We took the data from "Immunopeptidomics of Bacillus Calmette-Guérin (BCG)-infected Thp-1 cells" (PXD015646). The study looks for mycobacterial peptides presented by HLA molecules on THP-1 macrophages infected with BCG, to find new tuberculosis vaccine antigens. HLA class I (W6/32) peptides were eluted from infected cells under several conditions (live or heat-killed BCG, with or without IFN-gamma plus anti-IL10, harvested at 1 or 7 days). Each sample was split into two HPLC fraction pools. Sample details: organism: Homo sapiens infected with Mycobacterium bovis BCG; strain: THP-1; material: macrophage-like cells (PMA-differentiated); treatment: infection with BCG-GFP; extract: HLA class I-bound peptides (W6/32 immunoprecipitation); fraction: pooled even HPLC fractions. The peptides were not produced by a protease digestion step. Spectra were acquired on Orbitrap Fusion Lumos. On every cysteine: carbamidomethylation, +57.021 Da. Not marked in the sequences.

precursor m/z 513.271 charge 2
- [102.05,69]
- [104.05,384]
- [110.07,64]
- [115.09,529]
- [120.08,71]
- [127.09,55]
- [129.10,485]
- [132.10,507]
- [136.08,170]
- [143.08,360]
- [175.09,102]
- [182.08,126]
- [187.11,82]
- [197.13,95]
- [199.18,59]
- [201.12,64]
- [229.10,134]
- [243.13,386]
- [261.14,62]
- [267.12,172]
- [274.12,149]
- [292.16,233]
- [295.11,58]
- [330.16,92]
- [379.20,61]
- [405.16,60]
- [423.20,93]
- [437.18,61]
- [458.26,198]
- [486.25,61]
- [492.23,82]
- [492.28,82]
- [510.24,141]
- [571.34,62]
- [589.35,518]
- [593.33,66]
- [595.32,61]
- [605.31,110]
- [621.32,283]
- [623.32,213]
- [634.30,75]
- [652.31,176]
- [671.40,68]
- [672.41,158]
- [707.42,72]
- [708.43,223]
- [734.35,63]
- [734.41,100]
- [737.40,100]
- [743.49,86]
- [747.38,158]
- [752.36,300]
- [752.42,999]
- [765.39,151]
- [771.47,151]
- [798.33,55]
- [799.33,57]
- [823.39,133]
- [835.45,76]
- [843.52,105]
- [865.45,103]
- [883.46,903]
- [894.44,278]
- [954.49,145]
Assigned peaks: y1 = 132.10, y2 = 261.14, y5 = 589.35, y6 = 752.42, y7 = 883.46, y8 = 954.49, b2 = 143.08, b3 = 274.12, b4 = 437.18, b6 = 652.31, b7 = 765.39, b8 = 894.44, y2-18 = 243.13, y5-18 = 571.34, y7-18 = 865.45, b6-18 = 634.30, b7-18 = 747.38, a2 = 115.09, a7 = 737.40, SL internal = 201.12, MY-28 internal = 267.12, YK internal = 292.16, MY internal = 295.11, SLE internal = 330.16, YKS internal = 379.20, MYK internal = 423.20, KSLE internal = 458.26, YKSL internal = 492.28, MYKS internal = 510.24, imm E = 102.05, imm M = 104.05, imm Y = 136.08
Putative peptide: AAMYKSLEL
Confidence: confident
PTMs: none; Explained intensity: 66%; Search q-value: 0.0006; Protein match: Cytoplasmic FMR1-interacting protein 1 (CYFIP1, Q7L576); Location: 774-782; Measured neutral mass: 1024.527 Da; Residues the ladder does not order: K5-S6